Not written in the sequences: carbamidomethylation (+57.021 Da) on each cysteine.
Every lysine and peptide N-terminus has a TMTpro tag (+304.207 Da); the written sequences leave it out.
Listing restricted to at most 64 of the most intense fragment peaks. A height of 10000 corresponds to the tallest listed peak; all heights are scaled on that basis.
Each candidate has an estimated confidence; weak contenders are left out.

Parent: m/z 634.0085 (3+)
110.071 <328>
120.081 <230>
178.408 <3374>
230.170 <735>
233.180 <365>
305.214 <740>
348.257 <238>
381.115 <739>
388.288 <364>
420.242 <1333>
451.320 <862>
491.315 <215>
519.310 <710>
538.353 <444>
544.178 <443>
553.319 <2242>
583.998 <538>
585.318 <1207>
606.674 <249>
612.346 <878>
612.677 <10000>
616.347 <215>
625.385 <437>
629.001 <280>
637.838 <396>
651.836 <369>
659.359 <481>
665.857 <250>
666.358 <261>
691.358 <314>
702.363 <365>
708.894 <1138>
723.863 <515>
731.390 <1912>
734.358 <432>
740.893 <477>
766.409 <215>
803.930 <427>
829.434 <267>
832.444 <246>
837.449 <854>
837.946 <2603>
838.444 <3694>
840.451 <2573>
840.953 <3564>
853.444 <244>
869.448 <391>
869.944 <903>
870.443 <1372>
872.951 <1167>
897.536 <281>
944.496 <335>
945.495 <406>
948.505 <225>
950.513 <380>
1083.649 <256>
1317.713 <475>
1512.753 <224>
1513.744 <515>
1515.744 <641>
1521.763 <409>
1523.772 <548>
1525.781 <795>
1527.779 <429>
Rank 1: DVPDHAVLEM(+15.99)K and a sodium ion in place of a proton (+21.982 Da), position not fixed by the fragments, 0.35
Measured neutral mass: 1899.004 Da
Labelled peaks:
110.071 <328> immonium H
120.081 <230> ?
178.408 <3374> ?
230.170 <735> ?
233.180 <365> ?
305.214 <740> tag ion
348.257 <238> ?
381.115 <739> ?
388.288 <364> ?
420.242 <1333> b1
451.320 <862> y1
491.315 <215> a2
519.310 <710> b2
538.353 <444> ?
544.178 <443> ?
553.319 <2242> y7-64^2
583.998 <538> ?
585.318 <1207> y7^2
606.674 <249> ?
612.346 <878> ?
612.677 <10000> precursor-64^3
616.347 <215> ?
625.385 <437> ?
629.001 <280> ?
637.838 <396> ?
651.836 <369> b9^2
659.359 <481> y9-64^2
665.857 <250> ?
666.358 <261> ?
691.358 <314> y9^2
702.363 <365> ?
708.894 <1138> y10-64^2
723.863 <515> ?
731.390 <1912> b4
734.358 <432> ?
740.893 <477> y10^2
766.409 <215> ?
803.930 <427> ?
829.434 <267> ?
832.444 <246> ?
837.449 <854> ?
837.946 <2603> ?
838.444 <3694> ?
840.451 <2573> ?
840.953 <3564> ?
853.444 <244> ?
869.448 <391> ?
869.944 <903> ?
870.443 <1372> ?
872.951 <1167> ?
897.536 <281> y5-64
944.496 <335> ?
945.495 <406> ?
948.505 <225> ?
950.513 <380> precursor^2
1083.649 <256> ?
1317.713 <475> y9-64
1512.753 <224> ?
1513.744 <515> ?
1515.744 <641> ?
1521.763 <409> ?
1523.772 <548> ?
1525.781 <795> ?
1527.779 <429> ?

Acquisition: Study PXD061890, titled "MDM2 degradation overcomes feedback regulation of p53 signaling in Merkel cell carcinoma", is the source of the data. Sample organism: Homo sapiens. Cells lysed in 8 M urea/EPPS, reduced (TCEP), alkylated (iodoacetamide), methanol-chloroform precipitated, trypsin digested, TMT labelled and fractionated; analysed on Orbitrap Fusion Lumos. The peptides result from digestion with trypsin. Run on Orbitrap Fusion Lumos, fragmented with HCD.